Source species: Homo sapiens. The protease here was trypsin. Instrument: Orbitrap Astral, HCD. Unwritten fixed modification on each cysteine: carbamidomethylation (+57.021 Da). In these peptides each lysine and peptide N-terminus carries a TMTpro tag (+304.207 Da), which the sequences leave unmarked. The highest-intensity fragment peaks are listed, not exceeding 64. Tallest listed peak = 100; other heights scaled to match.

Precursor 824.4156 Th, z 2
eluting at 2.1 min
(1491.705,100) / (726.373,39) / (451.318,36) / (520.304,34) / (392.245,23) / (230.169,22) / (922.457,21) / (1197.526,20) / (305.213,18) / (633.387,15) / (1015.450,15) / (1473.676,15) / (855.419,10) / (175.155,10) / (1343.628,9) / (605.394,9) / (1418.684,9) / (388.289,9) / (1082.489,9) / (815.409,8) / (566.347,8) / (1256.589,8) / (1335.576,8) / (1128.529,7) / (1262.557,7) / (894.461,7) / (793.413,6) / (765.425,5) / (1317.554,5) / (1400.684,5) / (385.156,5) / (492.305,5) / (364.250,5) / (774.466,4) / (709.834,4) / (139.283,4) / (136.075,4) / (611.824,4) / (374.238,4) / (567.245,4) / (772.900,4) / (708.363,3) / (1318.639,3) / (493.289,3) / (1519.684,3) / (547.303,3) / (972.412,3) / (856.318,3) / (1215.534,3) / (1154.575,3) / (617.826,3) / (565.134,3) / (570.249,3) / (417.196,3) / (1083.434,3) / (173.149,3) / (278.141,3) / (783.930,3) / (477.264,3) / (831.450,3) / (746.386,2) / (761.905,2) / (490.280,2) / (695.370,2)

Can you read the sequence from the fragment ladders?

The precursor sits at m/z 824.4156 with charge 2+, so the neutral mass is 1646.817 Da.

From a start of water plus a proton (19.018), the y ions read from the C-terminal end:
y1 451.318: +432.300 = K(+304.21)
y2 566.347: +115.029 = D
y3 726.373: +160.026 = C(+57.02)
y4 855.419: +129.046 = E
y5 1015.450: +160.031 = C(+57.02)
y6 1128.529: +113.079 = L/I
y7 1256.589: +128.060 = Q
Between the last y ion and the whole peptide (MH+): 391.23 = S with the terminal +304.21

The b ladder begins at 1.007 (a proton) and is read from the N-terminus:
b1 392.245: +391.238 = S with the terminal +304.21
b2 520.304: +128.059 = Q
b3 633.387: +113.083 = L/I
b4 793.413: +160.026 = C(+57.02)
b5 922.457: +129.044 = E
b6 1082.489: +160.032 = C(+57.02)
b7 1197.526: +115.037 = D
Between the last b ion and the whole peptide (MH+ - H2O): 432.29 = K(+304.21)

The spectrum is assigned to SQLCECDK, calculated mass 1646.825 Da. Note that the steps do not separate L from I.

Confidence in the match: 99%
Ions assigned: y3+ at 726.373, y1+ at 451.318, b2+ at 520.304, b1+ at 392.245, b5+ at 922.457, b7+ at 1197.526, tag ion at 305.213, b3+ at 633.387, y5+ at 1015.450, y4+ at 855.419, a3+ at 605.394, b6+ at 1082.489, parent-H2O++ at 815.409, y2+ at 566.347, y7+ at 1256.589, y6+ at 1128.529, a5+ at 894.461, b4+ at 793.413, a4+ at 765.425, a2+ at 492.305, a1+ at 364.250, y3-H2O+ at 708.363, int CECD at 565.134